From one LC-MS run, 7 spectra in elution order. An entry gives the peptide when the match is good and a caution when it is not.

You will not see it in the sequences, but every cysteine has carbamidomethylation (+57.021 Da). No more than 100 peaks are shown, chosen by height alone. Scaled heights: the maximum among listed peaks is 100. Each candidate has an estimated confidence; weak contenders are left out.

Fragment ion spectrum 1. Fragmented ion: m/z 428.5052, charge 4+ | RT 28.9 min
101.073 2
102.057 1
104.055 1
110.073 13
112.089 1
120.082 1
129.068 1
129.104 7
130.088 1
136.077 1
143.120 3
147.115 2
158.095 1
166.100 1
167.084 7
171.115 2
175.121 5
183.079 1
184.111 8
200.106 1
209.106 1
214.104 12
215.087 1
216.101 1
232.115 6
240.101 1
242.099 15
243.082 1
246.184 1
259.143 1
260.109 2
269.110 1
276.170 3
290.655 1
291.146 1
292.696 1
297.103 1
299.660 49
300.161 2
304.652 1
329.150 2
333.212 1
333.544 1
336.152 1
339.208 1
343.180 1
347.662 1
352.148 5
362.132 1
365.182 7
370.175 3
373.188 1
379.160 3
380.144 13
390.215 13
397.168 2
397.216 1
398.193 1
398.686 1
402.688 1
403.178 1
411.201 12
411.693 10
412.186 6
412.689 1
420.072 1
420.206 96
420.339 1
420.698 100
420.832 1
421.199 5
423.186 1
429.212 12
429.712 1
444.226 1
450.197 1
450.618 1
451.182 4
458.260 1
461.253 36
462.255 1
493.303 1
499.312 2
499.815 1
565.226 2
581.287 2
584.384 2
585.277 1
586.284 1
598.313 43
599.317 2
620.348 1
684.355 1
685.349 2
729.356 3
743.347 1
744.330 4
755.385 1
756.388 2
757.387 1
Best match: NTEQLKPSTKPAAVVK, 60%
Peak labels:
| m/z | ion |
|---|---|
| 147.115 | y1 |
| 246.184 | y2 |
| 584.384 | y6 |
| 292.696 | y6++ |
| 499.312 | y10++ |
| 333.212 | y10+++ |
| 216.101 | b2 |
| 129.104 | y1-H2O |
| 130.088 | y1-NH3 |
| 397.216 | b7-H2O++ |
| 101.073 | immonium Q |
| 102.057 | immonium E |
| 333.544 | y10+++ M+1 |
| 499.815 | y10++ M+1 |

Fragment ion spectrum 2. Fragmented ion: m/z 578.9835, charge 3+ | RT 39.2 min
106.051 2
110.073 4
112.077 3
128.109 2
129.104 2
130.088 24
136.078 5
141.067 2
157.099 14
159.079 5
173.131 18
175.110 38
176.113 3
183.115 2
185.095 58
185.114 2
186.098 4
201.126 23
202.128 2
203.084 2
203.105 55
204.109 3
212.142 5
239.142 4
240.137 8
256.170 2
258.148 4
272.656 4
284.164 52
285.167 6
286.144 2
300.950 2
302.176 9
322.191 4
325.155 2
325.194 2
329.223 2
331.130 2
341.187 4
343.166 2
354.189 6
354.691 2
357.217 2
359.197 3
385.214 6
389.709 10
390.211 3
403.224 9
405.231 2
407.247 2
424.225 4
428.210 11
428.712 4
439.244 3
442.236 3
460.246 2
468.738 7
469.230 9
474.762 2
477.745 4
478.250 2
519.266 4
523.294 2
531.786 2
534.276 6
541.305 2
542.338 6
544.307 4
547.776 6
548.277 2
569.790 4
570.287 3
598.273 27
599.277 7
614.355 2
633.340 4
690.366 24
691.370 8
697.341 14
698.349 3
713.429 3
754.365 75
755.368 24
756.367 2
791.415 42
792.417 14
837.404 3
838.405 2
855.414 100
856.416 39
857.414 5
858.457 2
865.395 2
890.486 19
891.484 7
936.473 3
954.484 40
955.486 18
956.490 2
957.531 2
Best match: HGVIHYAVANMPGAVAK, 90%
Monoisotopic mass: 1733.9035 Da | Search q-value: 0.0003 | Protein match: Alanine dehydrogenase (ald, A0AAW9JKQ8)
Peak labels:
| m/z | ion |
|---|---|
| 542.338 | y6 |
| 858.457 | y9 |
| 957.531 | y10 |
| 407.247 | b4 |
| 544.307 | b5 |
| 272.656 | b5++ |
| 354.189 | b6++ |
| 389.709 | b7++ |
| 439.244 | b8++ |
| 474.762 | b9++ |
| 531.786 | b10++ |
| 129.104 | y1-H2O |
| 130.088 | y1-NH3 |
| 201.126 | y2-NH3 |
| 110.073 | immonium H |
| 136.078 | immonium Y |
| 202.128 | y2-NH3 M+1 |
| 354.691 | b6++ M+1 |
| 390.211 | b7++ M+1 |

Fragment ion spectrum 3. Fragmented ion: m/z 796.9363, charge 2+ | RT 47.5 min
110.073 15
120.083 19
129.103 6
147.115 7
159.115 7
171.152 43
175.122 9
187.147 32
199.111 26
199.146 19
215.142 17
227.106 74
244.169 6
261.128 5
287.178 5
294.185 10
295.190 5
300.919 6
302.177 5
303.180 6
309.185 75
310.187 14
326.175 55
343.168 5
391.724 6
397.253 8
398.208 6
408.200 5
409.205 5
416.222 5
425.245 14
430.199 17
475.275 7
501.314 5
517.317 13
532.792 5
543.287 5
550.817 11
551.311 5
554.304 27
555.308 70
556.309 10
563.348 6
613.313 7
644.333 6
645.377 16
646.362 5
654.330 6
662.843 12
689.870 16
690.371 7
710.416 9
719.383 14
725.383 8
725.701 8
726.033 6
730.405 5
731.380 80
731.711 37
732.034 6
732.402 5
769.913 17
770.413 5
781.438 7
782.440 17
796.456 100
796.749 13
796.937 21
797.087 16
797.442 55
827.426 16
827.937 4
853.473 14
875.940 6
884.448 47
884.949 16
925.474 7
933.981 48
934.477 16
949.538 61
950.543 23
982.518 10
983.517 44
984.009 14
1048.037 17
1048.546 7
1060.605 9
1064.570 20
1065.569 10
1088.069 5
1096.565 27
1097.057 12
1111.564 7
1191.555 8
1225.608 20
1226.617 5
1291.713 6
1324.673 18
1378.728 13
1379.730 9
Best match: TLSGGIDPAAFYRPK, 99%
Monoisotopic mass: 1591.8358 Da | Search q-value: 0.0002
Peak labels:
| m/z | ion |
|---|---|
| 147.115 | y1 |
| 244.169 | y2 |
| 710.416 | y5 |
| 781.438 | y6 |
| 949.538 | y8 |
| 475.275 | y8++ |
| 1064.570 | y9 |
| 532.792 | y9++ |
| 1291.713 | y12 |
| 1378.728 | y13 |
| 689.870 | y13++ |
| 215.142 | b2 |
| 302.177 | b3 |
| 416.222 | b5 |
| 644.333 | b7 |
| 129.103 | y1-H2O |
| 398.208 | b5-H2O |
| 187.147 | a2 |
| 796.937 | parent++ |
| 120.083 | immonium F |
| 690.371 | y13++ M+1 |
| 950.543 | y8 M+1 |
| 1065.569 | y9 M+1 |
| 1379.730 | y13 M+1 |
Apparently also in the isolation window: VVPEVVNDTIVNEEAHQTIQR/3 at m/z 797.43, with y1 175.122, b2 199.146, y2 303.180, b4 425.245, y4 517.317, y5 645.377, y6 782.440, y7 853.473, y8 982.518, y9 1111.564, y10 1225.608, y11 1324.673

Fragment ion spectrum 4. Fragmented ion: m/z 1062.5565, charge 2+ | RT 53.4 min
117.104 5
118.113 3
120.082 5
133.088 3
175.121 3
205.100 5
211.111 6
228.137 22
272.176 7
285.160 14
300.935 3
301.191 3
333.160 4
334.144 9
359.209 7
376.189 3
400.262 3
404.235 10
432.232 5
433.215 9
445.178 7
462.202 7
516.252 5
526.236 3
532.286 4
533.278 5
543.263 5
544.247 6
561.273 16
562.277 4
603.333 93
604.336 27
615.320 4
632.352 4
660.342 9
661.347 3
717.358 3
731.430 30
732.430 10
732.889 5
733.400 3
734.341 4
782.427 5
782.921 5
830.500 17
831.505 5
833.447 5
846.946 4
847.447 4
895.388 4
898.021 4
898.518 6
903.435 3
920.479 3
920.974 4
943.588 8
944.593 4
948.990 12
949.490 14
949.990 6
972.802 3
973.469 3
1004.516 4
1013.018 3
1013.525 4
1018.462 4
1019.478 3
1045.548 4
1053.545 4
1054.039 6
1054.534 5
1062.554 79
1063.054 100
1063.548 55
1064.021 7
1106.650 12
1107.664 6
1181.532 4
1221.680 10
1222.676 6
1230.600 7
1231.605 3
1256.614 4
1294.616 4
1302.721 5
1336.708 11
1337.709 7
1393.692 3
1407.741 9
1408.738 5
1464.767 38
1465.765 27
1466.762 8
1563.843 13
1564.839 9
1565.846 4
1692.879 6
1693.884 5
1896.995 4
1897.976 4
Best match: VQGFEVGADDYIVKPFSPR, 99%
Monoisotopic mass: 2123.0688 Da | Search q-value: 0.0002
Peak labels:
| m/z | ion |
|---|---|
| 175.121 | y1 |
| 272.176 | y2 |
| 359.209 | y3 |
| 603.333 | y5 |
| 731.430 | y6 |
| 830.500 | y7 |
| 943.588 | y8 |
| 1106.650 | y9 |
| 1221.680 | y10 |
| 1336.708 | y11 |
| 1407.741 | y12 |
| 1464.767 | y13 |
| 732.889 | y13++ |
| 1563.843 | y14 |
| 782.427 | y14++ |
| 1692.879 | y15 |
| 846.946 | y15++ |
| 920.479 | y16++ |
| 948.990 | y17++ |
| 1013.018 | y18++ |
| 228.137 | b2 |
| 285.160 | b3 |
| 432.232 | b4 |
| 561.273 | b5 |
| 660.342 | b6 |
| 903.435 | b9 |
| 1018.462 | b10 |
| 1181.532 | b11 |
| 1294.616 | b12 |
| 1393.692 | b13 |
| 1004.516 | y18-NH3++ |
| 211.111 | b2-NH3 |
| 543.263 | b5-H2O |
| 544.247 | b5-NH3 |
| 404.235 | a4 |
| 533.278 | a5 |
| 632.352 | a6 |
| 1053.545 | parent-H2O++ |
| 1054.039 | parent-NH3++ |
| 1062.554 | parent++ |
| 205.100 | int. GF |
| 333.160 | int. QGF |
| 334.144 | int. GFE |
| 376.189 | int. FEV |
| 433.215 | int. GFEV |
| 462.202 | int. QGFE |
| 120.082 | immonium F |
| 562.277 | b5 M+1 |
| 604.336 | y5 M+1 |
| 661.347 | b6 M+1 |
| 732.430 | y6 M+1 |
| 831.505 | y7 M+1 |
| 847.447 | y15++ M+1 |
| 920.974 | y16++ M+1 |
| 944.593 | y8 M+1 |
| 949.490 | y17++ M+1 |
| 949.990 | y17++ M+2 |
| 1013.525 | y18++ M+1 |
| 1054.534 | parent-NH3++ M+1 |
| 1063.054 | parent++ M+1 |
| 1063.548 | parent++ M+2 |
| 1222.676 | y10 M+1 |
| 1337.709 | y11 M+1 |
| 1408.738 | y12 M+1 |
| 1465.765 | y13 M+1 |
| 1466.762 | y13 M+2 |
| 1564.839 | y14 M+1 |
| 1565.846 | y14 M+2 |
| 1693.884 | y15 M+1 |

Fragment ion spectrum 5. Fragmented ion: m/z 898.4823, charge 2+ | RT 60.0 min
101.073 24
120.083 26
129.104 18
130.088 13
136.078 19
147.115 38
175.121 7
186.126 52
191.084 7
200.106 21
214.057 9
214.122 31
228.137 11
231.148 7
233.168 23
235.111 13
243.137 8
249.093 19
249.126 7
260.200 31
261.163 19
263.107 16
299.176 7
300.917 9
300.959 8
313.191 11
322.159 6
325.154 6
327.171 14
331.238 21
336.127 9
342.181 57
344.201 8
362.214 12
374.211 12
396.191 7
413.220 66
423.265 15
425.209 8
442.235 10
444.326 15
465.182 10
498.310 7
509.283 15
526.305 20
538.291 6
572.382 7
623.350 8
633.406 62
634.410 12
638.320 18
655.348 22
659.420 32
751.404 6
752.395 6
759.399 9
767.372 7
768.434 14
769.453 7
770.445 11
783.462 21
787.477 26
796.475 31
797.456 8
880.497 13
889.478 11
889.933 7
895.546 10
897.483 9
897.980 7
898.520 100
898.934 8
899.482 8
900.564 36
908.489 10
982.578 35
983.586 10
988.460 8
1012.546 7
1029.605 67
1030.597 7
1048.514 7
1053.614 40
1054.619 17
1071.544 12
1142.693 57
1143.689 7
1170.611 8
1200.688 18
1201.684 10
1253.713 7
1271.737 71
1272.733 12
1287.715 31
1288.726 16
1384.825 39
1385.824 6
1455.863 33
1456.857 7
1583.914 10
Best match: IFTM[Oxidation]SFASVYPLYIK, 99%
Monoisotopic mass: 1794.9266 Da | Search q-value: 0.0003 | Protein match: DUF2200 domain-containing protein (RAK27_10985, A0AAW9JX32)
Peak labels:
| m/z | ion |
|---|---|
| 147.115 | y1 |
| 260.200 | y2 |
| 423.265 | y3 |
| 633.406 | y5 |
| 796.475 | y6 |
| 895.546 | y7 |
| 982.578 | y8 |
| 1053.614 | y9 |
| 1200.688 | y10 |
| 1287.715 | y11 |
| 261.163 | b2 |
| 362.214 | b3 |
| 129.104 | y1-H2O |
| 130.088 | y1-NH3 |
| 759.399 | y13-H2O++ |
| 344.201 | b3-H2O |
| 233.168 | a2 |
| 889.478 | parent-H2O++ |
| 336.127 | int. TM[Oxidation]S |
| 374.211 | int. YPL |
| 120.083 | immonium F |
| 136.078 | immonium Y |
| 634.410 | y5 M+1 |
| 983.586 | y8 M+1 |
| 1054.619 | y9 M+1 |
| 1201.684 | y10 M+1 |
| 1288.726 | y11 M+1 |
Apparently also in the isolation window: NVQALEIELQSQLALK/2 at m/z 899.02, with b2 214.122, y3 331.238, b3 342.181, b4 413.220, y4 444.326, b5 526.305, y5 572.382, b6 655.348, y6 659.420, b7 768.434, y7 787.477, b8 897.483, y8 900.564, y9 1029.605, y10 1142.693, y11 1271.737, y12 1384.825, y13 1455.863, y14 1583.914

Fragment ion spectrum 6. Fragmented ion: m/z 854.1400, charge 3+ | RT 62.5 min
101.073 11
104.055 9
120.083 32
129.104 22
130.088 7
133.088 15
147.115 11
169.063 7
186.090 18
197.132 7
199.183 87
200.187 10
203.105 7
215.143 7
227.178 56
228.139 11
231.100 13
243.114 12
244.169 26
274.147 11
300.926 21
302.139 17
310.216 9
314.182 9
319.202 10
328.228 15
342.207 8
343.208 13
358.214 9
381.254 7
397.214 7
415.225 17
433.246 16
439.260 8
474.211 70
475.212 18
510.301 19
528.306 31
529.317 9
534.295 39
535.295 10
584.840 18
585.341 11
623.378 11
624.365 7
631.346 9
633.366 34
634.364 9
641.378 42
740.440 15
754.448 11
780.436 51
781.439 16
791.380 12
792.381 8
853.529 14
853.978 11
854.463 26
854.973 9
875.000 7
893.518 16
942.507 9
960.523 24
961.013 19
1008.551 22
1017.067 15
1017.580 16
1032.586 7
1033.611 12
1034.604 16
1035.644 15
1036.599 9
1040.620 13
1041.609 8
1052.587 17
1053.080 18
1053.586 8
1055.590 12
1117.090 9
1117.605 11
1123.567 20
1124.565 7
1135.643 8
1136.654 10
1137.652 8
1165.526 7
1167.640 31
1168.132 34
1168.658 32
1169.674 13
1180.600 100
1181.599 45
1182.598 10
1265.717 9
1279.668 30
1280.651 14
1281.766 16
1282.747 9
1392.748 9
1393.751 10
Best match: LLTEALGDKVQLVGDDLFVTNTAK, 90%
Monoisotopic mass: 2559.3796 Da | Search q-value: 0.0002 | Protein match: Enolase (eno, A0AAW9JYH5)
Peak labels:
| m/z | ion |
|---|---|
| 147.115 | y1 |
| 319.202 | y3 |
| 433.246 | y4 |
| 534.295 | y5 |
| 633.366 | y6 |
| 780.436 | y7 |
| 893.518 | y8 |
| 1008.551 | y9 |
| 1123.567 | y10 |
| 1180.600 | y11 |
| 1279.668 | y12 |
| 1392.748 | y13 |
| 960.523 | y18++ |
| 1017.067 | y19++ |
| 1052.587 | y20++ |
| 1117.090 | y21++ |
| 1167.640 | y22++ |
| 227.178 | b2 |
| 328.228 | b3 |
| 528.306 | b5 |
| 1040.620 | b10 |
| 1168.658 | b11 |
| 584.840 | b11++ |
| 1281.766 | b12 |
| 641.378 | b12++ |
| 129.104 | y1-H2O |
| 130.088 | y1-NH3 |
| 310.216 | b3-H2O |
| 439.260 | b4-H2O |
| 510.301 | b5-H2O |
| 623.378 | b6-H2O |
| 1055.590 | b20-H2O++ |
| 199.183 | a2 |
| 197.132 | int. LT-H2O |
| 203.105 | int. TE-CO |
| 215.143 | int. LT |
| 228.139 | int. VQ |
| 231.100 | int. TE |
| 302.139 | int. TEA |
| 415.225 | int. LTEA |
| 101.073 | immonium Q |
| 120.083 | immonium F |
| 200.187 | a2 M+1 |
| 535.295 | y5 M+1 |
| 585.341 | b11++ M+1 |
| 634.364 | y6 M+1 |
| 781.439 | y7 M+1 |
| 1053.080 | y20++ M+1 |
| 1053.586 | y20++ M+2 |
| 1124.565 | y10 M+1 |
| 1168.132 | y22++ M+1 |
| 1181.599 | y11 M+1 |
| 1182.598 | y11 M+2 |
| 1393.751 | y13 M+1 |

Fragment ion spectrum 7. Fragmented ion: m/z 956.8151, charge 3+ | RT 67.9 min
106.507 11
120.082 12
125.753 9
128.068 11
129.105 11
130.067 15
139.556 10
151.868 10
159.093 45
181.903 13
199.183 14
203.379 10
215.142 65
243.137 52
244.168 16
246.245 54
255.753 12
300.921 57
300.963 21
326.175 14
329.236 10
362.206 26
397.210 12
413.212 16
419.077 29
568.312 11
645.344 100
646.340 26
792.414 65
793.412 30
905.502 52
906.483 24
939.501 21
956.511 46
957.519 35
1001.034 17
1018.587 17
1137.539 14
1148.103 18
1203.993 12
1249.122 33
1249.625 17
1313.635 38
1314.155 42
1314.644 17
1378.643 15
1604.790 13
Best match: IEESDMYLRPDLDSWLIFPWGTGK, 90%
Monoisotopic mass: 2867.3840 Da | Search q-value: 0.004 | Protein match: Glutamine synthetase (glnA, A0AAW9JX88)
Peak labels:
| m/z | ion |
|---|---|
| 362.206 | y4 |
| 645.344 | y6 |
| 792.414 | y7 |
| 905.502 | y8 |
| 1018.587 | y9 |
| 1001.034 | y17++ |
| 1148.103 | y19++ |
| 1249.122 | y21++ |
| 1313.635 | y22++ |
| 243.137 | b2 |
| 1137.539 | b9 |
| 129.105 | y1-H2O |
| 215.142 | a2 |
| 326.175 | int. PDL |
| 120.082 | immonium F |
| 159.093 | immonium W |
| 793.412 | y7 M+1 |
| 1249.625 | y21++ M+1 |

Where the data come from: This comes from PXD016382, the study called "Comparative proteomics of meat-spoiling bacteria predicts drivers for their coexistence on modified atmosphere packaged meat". Proteins were digested with trypsin. For these measurements the instrument was Q Exactive HF-X and fragmentation was done by HCD.